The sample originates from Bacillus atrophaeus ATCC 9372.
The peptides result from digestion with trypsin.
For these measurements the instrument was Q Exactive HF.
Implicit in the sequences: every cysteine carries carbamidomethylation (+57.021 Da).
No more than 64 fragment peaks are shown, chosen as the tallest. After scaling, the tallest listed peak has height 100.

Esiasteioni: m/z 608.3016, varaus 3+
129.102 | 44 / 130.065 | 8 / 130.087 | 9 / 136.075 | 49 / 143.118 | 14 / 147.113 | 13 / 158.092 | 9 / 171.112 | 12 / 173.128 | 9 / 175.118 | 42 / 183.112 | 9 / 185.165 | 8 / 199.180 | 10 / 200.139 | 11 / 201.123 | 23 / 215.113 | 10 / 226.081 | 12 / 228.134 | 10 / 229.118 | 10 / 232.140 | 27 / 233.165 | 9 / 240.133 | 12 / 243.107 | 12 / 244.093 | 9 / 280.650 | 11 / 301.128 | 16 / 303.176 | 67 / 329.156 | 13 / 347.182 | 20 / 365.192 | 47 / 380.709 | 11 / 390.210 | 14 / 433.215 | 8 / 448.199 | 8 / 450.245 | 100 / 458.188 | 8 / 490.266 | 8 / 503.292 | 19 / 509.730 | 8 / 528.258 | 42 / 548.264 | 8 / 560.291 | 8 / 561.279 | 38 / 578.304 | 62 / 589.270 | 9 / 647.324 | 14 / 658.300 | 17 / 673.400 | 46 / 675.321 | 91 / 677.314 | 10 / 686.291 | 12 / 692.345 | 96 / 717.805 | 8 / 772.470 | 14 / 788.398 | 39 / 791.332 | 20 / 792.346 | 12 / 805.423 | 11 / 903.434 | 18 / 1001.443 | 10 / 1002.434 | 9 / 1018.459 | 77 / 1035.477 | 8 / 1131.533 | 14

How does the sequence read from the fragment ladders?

The precursor ion (m/z 608.3016, charge 3+) has a neutral mass of 1821.883 Da.

The y series goes from the C-terminus, and its starting value is water plus a proton (19.018):
y1 175.118: +156.100 = R
y2 232.140: +57.022 = G
y3 303.176: +71.036 = A
y4 450.245: +147.069 = F
y5 578.304: +128.059 = Q
y6 692.345: +114.041 = N
y7 805.423: +113.078 = L/I
y9 1035.477: +230.054 = a mass that would fit D + D
Final y -> MH+: 787.41 = a gap, not read here

From the N-terminus, the b series, with one proton (1.007) as its origin:
b2 228.134: +227.127 = a gap (could be A + R, or L/I + N, or Q + V, in either order)
b3 365.192: +137.058 = H
b4 528.258: +163.066 = Y
b5 675.321: +147.063 = F
b6 788.398: +113.077 = L/I
b7 903.434: +115.036 = D
b8 1018.459: +115.025 = D
b9 1131.533: +113.074 = L/I

That gives <gap 227.127>HYFLDDLNQFAGR; these steps do not settle the rest. Mass does not tell L from I, so L stands for either.

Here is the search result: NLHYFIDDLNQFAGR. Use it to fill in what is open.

NL accounts for the 227.127 gap (calc. 227.127).
Peptide mass: 1821.880 Da (calculated).

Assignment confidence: 0.99
Matched peaks: 450.245 (y4); 692.345 (y6); 675.321 (b5); 1018.459 (b8); 303.176 (y3); 578.304 (y5); 136.075 (immonium Y); 365.192 (b3); 175.118 (y1); 528.258 (b4); 788.398 (b6); 561.279 (y5-NH3); 232.140 (y2); 201.123 (int. ID-CO); 347.182 (b3-H2O); 903.434 (b7); 658.300 (b5-NH3); 301.128 (int. HY); 647.324 (a5); 1131.533 (b9); 329.156 (b5-H2O^2); 243.107 (int. NQ); 200.139 (a2); 805.423 (y7); 1001.443 (b8-NH3); 229.118 (int. ID); 215.113 (y2-NH3); 228.134 (b2); 158.092 (y1-NH3); 1035.477 (y9); 509.730 (b8^2); 433.215 (y4-NH3); 458.188 (int. DDLN); 448.199 (int. HYF)